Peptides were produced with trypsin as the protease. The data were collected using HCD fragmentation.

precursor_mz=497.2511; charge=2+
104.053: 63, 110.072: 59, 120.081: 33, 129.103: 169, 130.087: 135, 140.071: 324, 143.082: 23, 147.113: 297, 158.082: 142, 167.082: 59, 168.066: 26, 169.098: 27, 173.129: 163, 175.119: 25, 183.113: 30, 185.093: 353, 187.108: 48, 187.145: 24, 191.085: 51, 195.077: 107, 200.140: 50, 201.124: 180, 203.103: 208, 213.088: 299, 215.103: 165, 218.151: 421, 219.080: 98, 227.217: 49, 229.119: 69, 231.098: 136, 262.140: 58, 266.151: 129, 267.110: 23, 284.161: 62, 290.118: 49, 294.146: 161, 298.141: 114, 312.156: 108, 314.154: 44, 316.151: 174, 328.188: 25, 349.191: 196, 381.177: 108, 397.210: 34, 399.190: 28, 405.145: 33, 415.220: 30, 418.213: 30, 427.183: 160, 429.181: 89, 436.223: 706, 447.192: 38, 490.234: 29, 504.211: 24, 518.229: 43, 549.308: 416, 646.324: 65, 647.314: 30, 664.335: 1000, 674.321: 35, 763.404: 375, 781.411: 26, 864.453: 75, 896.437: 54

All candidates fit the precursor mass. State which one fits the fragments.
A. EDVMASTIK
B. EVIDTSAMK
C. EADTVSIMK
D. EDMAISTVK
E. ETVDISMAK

The answer is ETVDISMAK, option E.

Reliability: high
Assignments: 104.053 M immonium, 129.103 y1-H2O, 130.087 y1-NH3, 147.113 y1, 187.108 int. VD-CO, 191.085 int. SM-CO, 200.140 y2-H2O, 201.124 y2-NH3, 203.103 a2, 213.088 b2-H2O, 215.103 int. VD, 218.151 y2, 219.080 int. SM, 229.119 int. DI, 231.098 b2, 266.151 y5-H2O++, 290.118 int. SMA, 298.141 int. TVD-H2O, 312.156 b3-H2O, 316.151 int. TVD, 328.188 int. VDI, 349.191 y3, 415.220 int. VDIS, 418.213 y4-H2O, 427.183 b4-H2O, 436.223 y4, 447.192 int. DISM, 549.308 y5, 646.324 y6-H2O, 647.314 y6-NH3, 664.335 y6, 763.404 y7, 864.453 y8